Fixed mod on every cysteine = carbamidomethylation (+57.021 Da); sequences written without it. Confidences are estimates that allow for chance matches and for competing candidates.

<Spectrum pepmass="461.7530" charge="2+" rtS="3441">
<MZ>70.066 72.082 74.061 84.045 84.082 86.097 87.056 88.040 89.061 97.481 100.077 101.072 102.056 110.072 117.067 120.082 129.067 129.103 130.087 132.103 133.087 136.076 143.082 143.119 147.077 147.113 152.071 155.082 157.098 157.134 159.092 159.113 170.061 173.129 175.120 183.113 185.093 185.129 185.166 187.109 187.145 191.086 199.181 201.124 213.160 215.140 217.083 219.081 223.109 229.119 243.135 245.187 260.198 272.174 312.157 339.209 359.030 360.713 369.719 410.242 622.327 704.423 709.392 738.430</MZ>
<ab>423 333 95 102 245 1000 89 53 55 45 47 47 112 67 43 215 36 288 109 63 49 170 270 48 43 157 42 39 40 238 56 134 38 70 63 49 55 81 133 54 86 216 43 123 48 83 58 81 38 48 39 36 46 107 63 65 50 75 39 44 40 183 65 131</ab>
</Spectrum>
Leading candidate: SMTTELLK 35%; anything else 65%
Neutral mass: 921.491 Da
Interpreted peaks: 86.10 [imm L/I], 129.10 [y1-H2O+], 84.08 [imm K-NH3], 191.09 [a2+], 704.42 [y6+], 147.11 [y1+], 102.06 [imm E], 130.09 [y1-NH3+], 84.05 [imm E-H2O], 74.06 [imm T], 219.08 [b2+], 260.20 [y2+]

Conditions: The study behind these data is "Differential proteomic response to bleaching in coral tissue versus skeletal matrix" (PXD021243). Sample conditions: organism: Montipora capitata; material: skeletal matrix; treatment: non-bleached. Peptides were generated by digestion with trypsin. Recorded with HCD fragmentation (instrument: Q Exactive).